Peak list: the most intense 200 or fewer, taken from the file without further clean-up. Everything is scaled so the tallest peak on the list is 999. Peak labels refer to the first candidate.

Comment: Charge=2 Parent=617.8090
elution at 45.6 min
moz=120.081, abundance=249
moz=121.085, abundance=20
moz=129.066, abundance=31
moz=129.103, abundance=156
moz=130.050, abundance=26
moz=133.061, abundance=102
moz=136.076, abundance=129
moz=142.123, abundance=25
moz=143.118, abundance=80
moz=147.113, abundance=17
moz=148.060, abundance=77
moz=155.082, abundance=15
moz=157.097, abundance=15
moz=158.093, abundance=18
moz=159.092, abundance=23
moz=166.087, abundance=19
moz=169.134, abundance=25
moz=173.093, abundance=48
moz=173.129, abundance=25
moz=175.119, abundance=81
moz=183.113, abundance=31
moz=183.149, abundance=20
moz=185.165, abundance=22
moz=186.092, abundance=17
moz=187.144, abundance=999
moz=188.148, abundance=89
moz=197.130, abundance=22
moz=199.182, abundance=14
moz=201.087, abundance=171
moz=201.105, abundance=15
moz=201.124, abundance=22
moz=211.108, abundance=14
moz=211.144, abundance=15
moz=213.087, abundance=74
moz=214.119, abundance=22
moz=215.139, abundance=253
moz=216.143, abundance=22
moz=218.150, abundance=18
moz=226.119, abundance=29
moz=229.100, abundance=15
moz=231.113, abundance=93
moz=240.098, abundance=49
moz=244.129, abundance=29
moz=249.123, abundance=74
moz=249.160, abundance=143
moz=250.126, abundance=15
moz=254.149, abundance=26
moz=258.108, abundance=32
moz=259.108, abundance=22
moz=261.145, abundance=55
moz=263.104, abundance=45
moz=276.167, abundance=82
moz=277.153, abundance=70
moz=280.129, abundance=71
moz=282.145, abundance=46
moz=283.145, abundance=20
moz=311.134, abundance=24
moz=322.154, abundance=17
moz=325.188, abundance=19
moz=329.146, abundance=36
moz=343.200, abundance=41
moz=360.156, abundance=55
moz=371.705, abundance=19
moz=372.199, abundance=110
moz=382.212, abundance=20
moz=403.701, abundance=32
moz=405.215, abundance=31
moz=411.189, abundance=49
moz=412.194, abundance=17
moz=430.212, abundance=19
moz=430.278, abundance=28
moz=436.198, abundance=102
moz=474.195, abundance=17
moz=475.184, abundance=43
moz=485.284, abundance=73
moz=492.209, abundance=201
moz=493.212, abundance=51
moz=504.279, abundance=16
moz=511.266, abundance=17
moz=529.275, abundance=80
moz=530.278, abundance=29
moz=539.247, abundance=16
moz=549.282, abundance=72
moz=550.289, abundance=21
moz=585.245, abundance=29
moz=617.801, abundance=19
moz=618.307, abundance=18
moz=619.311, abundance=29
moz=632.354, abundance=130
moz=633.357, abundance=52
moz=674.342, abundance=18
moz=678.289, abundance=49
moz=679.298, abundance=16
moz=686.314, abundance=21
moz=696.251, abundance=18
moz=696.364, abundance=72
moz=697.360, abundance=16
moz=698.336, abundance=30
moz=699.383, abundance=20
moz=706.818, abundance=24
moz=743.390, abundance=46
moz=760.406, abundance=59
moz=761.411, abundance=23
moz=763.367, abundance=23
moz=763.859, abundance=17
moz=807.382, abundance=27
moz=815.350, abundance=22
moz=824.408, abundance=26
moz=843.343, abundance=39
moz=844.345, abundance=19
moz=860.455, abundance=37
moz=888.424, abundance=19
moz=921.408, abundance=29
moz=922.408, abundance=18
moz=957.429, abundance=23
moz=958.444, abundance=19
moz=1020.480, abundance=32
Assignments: 133.06 (y1), 280.13 (y2), 492.21 (y4), 678.29 (y5), 921.41 (y7), 1020.48 (y8), 215.14 (b2), 263.10 (y2-NH3), 474.20 (y4-H2O), 475.18 (y4-NH3), 197.13 (b2-H2O), 187.14 (a2), 343.20 (VDK internal), 360.16 (PDF internal), 430.21 (DKW internal), 529.28 (VDKW internal), 120.08 (imm F), 159.09 (imm W), 121.09 (imm F isotope), 188.15 (a2 isotope), 216.14 (b2 isotope), 493.21 (y4 isotope), 530.28 (VDKW internal isotope), 679.30 (y5 isotope), 922.41 (y7 isotope)
First choice: TLVDKWPDFN
Match confidence: 99%
Molecular formula: C58H83N13O17
Matched intensity: 41%
Protein: Glycine N-acyltransferase-like protein Keg1 (Keg1, Q9DCY0)
Position in protein: 44-53
Peptide ends: one end was not made by the enzyme
Order taken from the database: T1-L2, D4-K5, P7-D8

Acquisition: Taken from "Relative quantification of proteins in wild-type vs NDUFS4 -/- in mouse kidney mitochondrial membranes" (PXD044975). The specimen is from Mus musculus. Conditions of this sample: material: kidney mitochondrial membranes; genotype: wild type; health: healthy; time: age 4-5 weeks. Proteins were digested with trypsin. The mass spectrometer used was Q Exactive HF, with HCD as the fragmentation method.